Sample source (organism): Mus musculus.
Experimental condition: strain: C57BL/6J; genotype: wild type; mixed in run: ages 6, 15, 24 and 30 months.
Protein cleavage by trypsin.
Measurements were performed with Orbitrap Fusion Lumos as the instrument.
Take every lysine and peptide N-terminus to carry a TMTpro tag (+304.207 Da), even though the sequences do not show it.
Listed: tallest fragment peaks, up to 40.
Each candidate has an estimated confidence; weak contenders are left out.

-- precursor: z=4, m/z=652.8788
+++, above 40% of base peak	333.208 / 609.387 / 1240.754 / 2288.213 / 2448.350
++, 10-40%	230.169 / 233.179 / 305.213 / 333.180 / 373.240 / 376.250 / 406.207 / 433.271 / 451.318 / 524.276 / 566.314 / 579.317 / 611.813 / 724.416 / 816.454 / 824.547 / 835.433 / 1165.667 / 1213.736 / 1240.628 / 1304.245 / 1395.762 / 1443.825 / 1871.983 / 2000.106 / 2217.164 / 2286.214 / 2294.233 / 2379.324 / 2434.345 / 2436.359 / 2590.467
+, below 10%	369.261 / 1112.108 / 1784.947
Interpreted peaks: y1 = 451.318 | y3 = 609.387 | y4 = 724.416 | y6 = 1213.736 | y8 = 1443.825 | y11 = 1784.947 | y12 = 1871.983 | b1++ = 369.261 | b2 = 824.547 | b5 = 1165.667 | b7 = 1395.762 | b10 = 2000.106 | whole tag = 305.213
Likeliest peptide: KSPEN(+0.98)TEGKDGTK 95%
Modified residues: deamidation on N5; Theoretical neutral mass: 2607.4862 Da; Matched intensity: 25%; Bond coverage: 7 of 12; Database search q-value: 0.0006